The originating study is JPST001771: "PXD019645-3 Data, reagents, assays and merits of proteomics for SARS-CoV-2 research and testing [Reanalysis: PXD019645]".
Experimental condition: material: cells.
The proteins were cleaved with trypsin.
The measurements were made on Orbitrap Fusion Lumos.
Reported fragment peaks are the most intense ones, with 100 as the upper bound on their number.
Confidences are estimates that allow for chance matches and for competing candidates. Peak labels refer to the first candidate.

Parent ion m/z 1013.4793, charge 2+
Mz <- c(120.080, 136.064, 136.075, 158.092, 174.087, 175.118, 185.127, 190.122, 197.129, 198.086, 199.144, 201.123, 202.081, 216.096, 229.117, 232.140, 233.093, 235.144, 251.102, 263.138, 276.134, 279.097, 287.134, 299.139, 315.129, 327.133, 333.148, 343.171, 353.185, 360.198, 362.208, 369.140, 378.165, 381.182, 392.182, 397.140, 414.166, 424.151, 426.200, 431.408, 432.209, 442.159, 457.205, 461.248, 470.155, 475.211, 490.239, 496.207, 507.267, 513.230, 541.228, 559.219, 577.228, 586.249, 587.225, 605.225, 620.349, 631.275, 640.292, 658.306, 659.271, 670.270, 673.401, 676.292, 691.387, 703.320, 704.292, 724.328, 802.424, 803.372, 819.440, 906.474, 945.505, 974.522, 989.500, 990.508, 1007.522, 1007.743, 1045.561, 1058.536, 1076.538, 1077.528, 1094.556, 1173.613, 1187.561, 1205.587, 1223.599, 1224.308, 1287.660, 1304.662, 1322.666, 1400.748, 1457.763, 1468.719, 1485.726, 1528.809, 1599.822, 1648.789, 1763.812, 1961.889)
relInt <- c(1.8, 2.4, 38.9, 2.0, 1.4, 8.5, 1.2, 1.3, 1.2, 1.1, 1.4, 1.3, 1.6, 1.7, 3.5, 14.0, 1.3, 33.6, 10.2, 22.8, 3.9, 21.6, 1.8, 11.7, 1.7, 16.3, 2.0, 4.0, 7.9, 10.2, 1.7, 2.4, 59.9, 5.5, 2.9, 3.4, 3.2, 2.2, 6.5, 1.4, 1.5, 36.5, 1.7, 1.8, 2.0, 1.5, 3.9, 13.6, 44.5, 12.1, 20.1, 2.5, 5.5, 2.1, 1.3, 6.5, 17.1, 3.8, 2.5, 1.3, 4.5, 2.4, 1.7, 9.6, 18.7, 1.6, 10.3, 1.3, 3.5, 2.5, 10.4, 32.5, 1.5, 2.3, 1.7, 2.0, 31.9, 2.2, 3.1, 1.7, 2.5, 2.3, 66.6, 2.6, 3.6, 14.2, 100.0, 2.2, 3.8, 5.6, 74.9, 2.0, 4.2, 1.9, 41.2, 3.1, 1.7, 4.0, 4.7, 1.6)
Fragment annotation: y1 +R = 175.118, y2 +G = 232.140, y3 +Q = 360.198, y4 +F = 507.267, y5 +I = 620.349, y6 +A = 691.387, y7 +Q = 819.440, y8 +S = 906.474, y9 +T = 1007.522, y10 +S = 1094.556, y11 +E = 1223.599, y12 +V = 1322.666, y13 +Y = 1485.726, y14 +Y = 1648.789, y15 +D = 1763.812, b2 +VY = 263.138, b3 +D = 378.165, b4 +Y = 541.228, b5 +Y = 704.292, y1-NH3 = 158.092, y3-NH3 = 343.171, y4-NH3 = 490.239, y7-NH3 = 802.424, y10-H2O = 1076.538, y10-NH3 = 1077.528, y11-H2O = 1205.587, y12-H2O = 1304.662, a2 = 235.144, a4 = 513.230, a5 = 676.292, int(AI) = 185.127, int(SQ-H2O) = 198.086, int(VE-CO) = 201.123, int(SQ) = 216.096, int(VE) = 229.117, int(YD-CO) = 251.102, int(FQ) = 276.134, int(YD) = 279.097, int(SQA) = 287.134, int(YY-CO) = 299.139, int(YY) = 327.133, int(YVE) = 392.182, int(YYV) = 426.200, int(YDY) = 442.159, int(YDYY) = 605.225, F immonium = 120.080, Y immonium = 136.075
Leading candidate: VYDYYVESTSQAIFQGR
Confidence in the match: firm
Other candidates: none close
Calculated monoisotopic mass: 2024.9480 Da | Precursor error: -1.9 ppm | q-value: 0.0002 | Precursor neutral mass: 2024.944 Da